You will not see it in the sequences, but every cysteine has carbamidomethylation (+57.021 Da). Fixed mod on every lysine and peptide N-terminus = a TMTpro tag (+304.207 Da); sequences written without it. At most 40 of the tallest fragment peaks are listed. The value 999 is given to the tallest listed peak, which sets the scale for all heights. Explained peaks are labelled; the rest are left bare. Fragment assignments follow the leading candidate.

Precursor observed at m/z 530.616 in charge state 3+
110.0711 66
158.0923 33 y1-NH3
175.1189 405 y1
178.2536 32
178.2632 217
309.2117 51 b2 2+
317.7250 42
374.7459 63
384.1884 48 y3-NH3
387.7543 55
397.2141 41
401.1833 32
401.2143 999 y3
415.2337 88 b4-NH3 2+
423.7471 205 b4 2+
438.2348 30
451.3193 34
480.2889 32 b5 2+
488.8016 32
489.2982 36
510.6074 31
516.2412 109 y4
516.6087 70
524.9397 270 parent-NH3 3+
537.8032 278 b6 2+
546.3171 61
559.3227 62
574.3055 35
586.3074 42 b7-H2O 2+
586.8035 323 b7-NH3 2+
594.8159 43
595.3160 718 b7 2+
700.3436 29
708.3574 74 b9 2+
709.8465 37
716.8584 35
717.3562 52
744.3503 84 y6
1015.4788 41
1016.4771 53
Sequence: RRNDLDDPER [99%]
Modifications: only the fixed ones; Chemical formula: C58[13C]7H109N21[15N]2O23; Calculated mass: 1588.8242 Da; Matched intensity: 75%; Bonds covered: 6 of 9; Source protein: Splicing factor 3B subunit 3 (Sf3b3, Q921M3); Location: 274-283; Taxon: Mus musculus; Order not fixed by the main ion series: R1-R2, N3-D4, P8-E9

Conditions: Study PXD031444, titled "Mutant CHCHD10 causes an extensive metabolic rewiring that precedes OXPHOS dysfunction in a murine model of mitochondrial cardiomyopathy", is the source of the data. The biological material was derived from Mus musculus. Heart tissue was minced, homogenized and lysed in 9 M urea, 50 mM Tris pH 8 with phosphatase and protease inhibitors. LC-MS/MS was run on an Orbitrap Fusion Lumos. Recorded for this sample: material: heart. Proteolysis was carried out with trypsin. Peptides were fragmented with HCD and the spectra were recorded on Orbitrap Fusion Lumos.